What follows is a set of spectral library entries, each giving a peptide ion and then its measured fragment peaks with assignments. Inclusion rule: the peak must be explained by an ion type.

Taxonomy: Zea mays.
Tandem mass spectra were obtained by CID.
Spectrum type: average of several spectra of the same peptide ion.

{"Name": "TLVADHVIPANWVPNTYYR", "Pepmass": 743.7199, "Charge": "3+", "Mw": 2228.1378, "mass_to_charge": [407.1914, 469.2074, 566.3027, 637.3202, 659.3410, 708.8737, 709.3760, 716.3254, 736.3888, 738.3682, 813.3777, 849.4718, 912.4434, 1007.9984, 1017.5613, 1131.6024, 1317.6772], "intensity": [9, 5, 4, 3, 14, 4, 6, 5, 5, 5, 100, 27, 11, 2, 5, 18, 4], "assignment": ["y6²⁺", "PANW internal", "b11²⁺", "b6", "b12²⁺", "b13²⁺", "b13²⁺ M+1", "y5", "b7", "y12-H2O²⁺", "y6", "b8", "y7", "y17²⁺", "b10", "b11", "b12"]}
Confidence in the match: 99%

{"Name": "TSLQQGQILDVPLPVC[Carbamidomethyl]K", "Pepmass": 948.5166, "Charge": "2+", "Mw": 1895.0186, "mass_to_charge": [307.1376, 430.2215, 503.2563, 540.2717, 541.2518, 558.2796, 615.3009, 616.3419, 713.3910, 725.3474, 733.8956, 743.3587, 788.9173, 789.4125, 797.9239, 812.4583, 838.4310, 839.4179, 854.4648, 856.4405, 927.4844, 939.4963, 939.9951, 952.5049, 969.5233, 1040.5667, 1084.5491, 1153.6484, 1166.5950, 1183.6171, 1281.6992, 1338.7275, 1393.7531, 1466.7881], "intensity": [10, 14, 77, 6, 4, 23, 10, 7, 100, 5, 6, 22, 5, 7, 14, 21, 7, 9, 9, 32, 25, 9, 17, 5, 14, 32, 13, 14, 6, 22, 5, 12, 7, 5], "assignment": ["y2", "b4", "y4", "b5-H2O", "b5-NH3", "b5", "b6", "y5", "y6", "b7-H2O", "y13²⁺", "b7", "y14-H2O²⁺", "y14-NH3²⁺", "y14²⁺", "y7", "b8-H2O", "b8-NH3", "y15²⁺", "b8", "y8", "precursor-H2O²⁺", "precursor-NH3²⁺", "b9-NH3", "b9", "y9", "b10", "y10", "b11-NH3", "b11", "y11", "y12", "b13", "y13"]}
Confidence in the match: 99%

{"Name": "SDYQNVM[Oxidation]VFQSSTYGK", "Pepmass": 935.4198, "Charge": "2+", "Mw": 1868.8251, "mass_to_charge": [366.1197, 367.1985, 494.1795, 555.2673, 591.1934, 608.2234, 642.2989, 643.3131, 690.2659, 707.2897, 752.8450, 753.3407, 770.3553, 854.3216, 917.4249, 953.3897, 1016.4948, 1163.5366, 1164.5228], "intensity": [20, 27, 50, 37, 38, 35, 58, 28, 49, 100, 35, 41, 50, 45, 99, 51, 51, 80, 66], "assignment": ["b3", "y3", "b4", "y5", "b5-NH3", "b5", "y6", "y6 M+1", "b6-NH3", "b6", "y13²⁺", "y7-NH3", "y7", "b7", "y8", "b8", "y9", "y10", "b10-CH4SO"]}
Confidence in the match: 99%

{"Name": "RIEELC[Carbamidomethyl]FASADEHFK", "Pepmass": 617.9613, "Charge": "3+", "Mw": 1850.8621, "mass_to_charge": [294.1752, 399.2279, 401.1920, 417.1860, 431.2332, 452.7037, 500.2765, 526.2367, 528.2684, 560.2727, 613.3558, 623.3410, 641.3514, 675.2991, 746.3355, 773.3866, 801.3795, 815.3564, 833.3658, 886.3947, 904.4020, 920.4531, 948.4469, 991.4885, 1019.4835, 1033.4641, 1051.4680, 1211.4993], "intensity": [7, 11, 8, 9, 10, 5, 7, 8, 53, 13, 19, 5, 91, 28, 39, 14, 87, 6, 100, 9, 63, 14, 33, 5, 10, 5, 26, 5], "assignment": ["y2", "b3", "b6²⁺", "y7²⁺", "y3", "y8²⁺", "a4", "y9²⁺", "b4", "y4", "a5", "b5-H2O", "b5", "y5", "y6", "a6", "b6", "y7-H2O", "y7", "y8-H2O", "y8", "a7", "b7", "a8", "b8", "y9-H2O", "y9", "y10"]}
Confidence in the match: 99%

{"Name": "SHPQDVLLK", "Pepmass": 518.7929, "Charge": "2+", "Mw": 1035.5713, "mass_to_charge": [197.0984, 225.0947, 341.1388, 343.1524, 406.7396, 440.2056, 472.3421, 553.2889, 565.2282, 587.3647, 636.3018, 646.2883, 664.2932, 666.3692, 698.3973, 715.4251, 749.3845, 759.3613, 777.3768, 794.4614, 812.4754, 862.4658, 890.4623], "intensity": [4, 15, 19, 2, 4, 27, 6, 29, 12, 8, 5, 3, 24, 10, 3, 8, 4, 4, 18, 3, 100, 2, 4], "assignment": ["a2", "b2", "PQD internal", "QDV internal", "y7²⁺", "PQDV internal", "y4", "PQDVL internal", "b5", "y5", "a6", "b6-H2O", "b6", "PQDVLL internal", "y6-NH3", "y6", "a7", "b7-H2O", "b7", "y7-H2O", "y7", "a8", "b8"]}
Confidence in the match: 99%

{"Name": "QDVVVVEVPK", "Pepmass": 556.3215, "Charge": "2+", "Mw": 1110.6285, "mass_to_charge": [244.0875, 244.1607, 325.1443, 326.1283, 343.1547, 343.2262, 397.2734, 413.2320, 424.2114, 425.1963, 442.2222, 472.2686, 523.2800, 524.2634, 541.2883, 547.3075, 571.3348, 622.3459, 623.3401, 670.4026, 751.3861, 769.3962, 769.4704, 850.4545, 868.5366, 983.5626], "intensity": [12, 42, 13, 12, 27, 15, 4, 6, 14, 25, 12, 18, 18, 18, 8, 46, 67, 17, 10, 100, 50, 8, 68, 24, 32, 15], "assignment": ["b2", "y2", "b3-H2O", "b3-NH3", "b3", "y3", "VVVV internal", "DVVV internal", "b4-H2O", "b4-NH3", "b4", "y4", "b5-H2O", "b5-NH3", "b5", "precursor-H2O²⁺", "y5", "b6-H2O", "b6-H2O M+1", "y6", "b7-H2O", "b7", "y7", "b8-H2O", "y8", "y9"]}
Confidence in the match: 99%